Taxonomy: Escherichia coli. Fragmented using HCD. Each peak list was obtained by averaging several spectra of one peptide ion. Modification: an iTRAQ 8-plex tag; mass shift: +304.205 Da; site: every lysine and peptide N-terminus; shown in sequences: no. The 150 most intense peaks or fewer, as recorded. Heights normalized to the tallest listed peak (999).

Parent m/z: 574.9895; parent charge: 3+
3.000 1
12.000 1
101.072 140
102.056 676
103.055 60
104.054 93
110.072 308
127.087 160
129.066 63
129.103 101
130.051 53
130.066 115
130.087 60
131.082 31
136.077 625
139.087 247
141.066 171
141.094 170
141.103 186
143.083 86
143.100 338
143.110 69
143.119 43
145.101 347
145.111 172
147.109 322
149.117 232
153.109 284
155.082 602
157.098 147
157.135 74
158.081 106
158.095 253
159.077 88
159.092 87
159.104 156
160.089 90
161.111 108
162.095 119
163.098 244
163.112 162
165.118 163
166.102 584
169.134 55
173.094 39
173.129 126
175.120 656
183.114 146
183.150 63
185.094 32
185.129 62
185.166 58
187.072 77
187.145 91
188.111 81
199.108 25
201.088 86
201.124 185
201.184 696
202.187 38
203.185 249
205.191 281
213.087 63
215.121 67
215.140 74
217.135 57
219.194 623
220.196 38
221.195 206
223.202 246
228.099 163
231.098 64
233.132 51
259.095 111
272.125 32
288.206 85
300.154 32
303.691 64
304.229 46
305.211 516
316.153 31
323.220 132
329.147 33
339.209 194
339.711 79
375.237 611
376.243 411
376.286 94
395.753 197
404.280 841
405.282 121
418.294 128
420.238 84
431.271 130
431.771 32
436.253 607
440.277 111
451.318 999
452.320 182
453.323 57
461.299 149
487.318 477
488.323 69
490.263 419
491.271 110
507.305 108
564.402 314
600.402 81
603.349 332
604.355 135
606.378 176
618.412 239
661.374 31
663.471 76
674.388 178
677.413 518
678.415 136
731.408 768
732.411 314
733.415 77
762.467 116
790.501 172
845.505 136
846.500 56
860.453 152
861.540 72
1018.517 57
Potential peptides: {"VTLSGTEGALDSLR": "99%"}
Formula: C66[13C]7H127N20[15N]O26; Organism: Escherichia coli; Residues whose order the peaks leave open: T2-L3
Matched peaks: 102.056 (imm. E), 158.095 (y1-NH3), 175.120 (y1), 288.206 (y2), 300.154 (int. ALD), 305.211 (tag ion), 316.153 (int. LDS), 375.237 (y3), 376.286 (a1), 404.280 (b1), 405.282 (b1 isotope), 487.318 (b2-H2O), 488.323 (b2-H2O isotope), 490.263 (y4), 491.271 (y4 isotope), 600.402 (b3-H2O), 603.349 (y5), 604.355 (y5 isotope), 618.412 (b3), 674.388 (y6), 731.408 (y7), 732.411 (y7 isotope), 733.415 (y7 2nd isotope), 762.467 (b5), 845.505 (b6-H2O), 846.500 (b6-H2O isotope), 860.453 (y8), 1018.517 (y10)